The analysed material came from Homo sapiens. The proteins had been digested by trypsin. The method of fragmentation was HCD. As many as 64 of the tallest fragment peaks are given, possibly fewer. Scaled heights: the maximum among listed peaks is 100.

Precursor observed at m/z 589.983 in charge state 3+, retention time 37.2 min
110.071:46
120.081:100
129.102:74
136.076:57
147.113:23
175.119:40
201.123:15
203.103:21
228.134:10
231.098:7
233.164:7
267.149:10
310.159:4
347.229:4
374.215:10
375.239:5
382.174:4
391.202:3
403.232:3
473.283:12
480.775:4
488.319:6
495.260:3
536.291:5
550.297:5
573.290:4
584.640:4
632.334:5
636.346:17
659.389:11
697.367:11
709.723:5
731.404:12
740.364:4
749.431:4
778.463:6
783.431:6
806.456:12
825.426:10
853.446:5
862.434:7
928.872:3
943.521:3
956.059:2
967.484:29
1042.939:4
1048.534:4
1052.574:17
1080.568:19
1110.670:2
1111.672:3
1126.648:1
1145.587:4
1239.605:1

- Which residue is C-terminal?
  R (arginine).

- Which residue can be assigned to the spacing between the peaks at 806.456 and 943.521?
  Observed difference: 137.065. Matching residue: histidine (H). Residue mass: 137.059.

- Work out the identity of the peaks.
  175.119: y1 +R
403.232: y3 +LD
550.297: y4 +F
697.367: y5 +F
825.426: y6 +Q
659.389: b5
806.456: b6 +F
943.521: b7 +H
536.291: b8 2+ +Q
778.463: a6
110.071: immonium H
120.081: immonium F

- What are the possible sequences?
  RIFLEFHQFFLDR
Probability correct: 99%
Other possibilities: none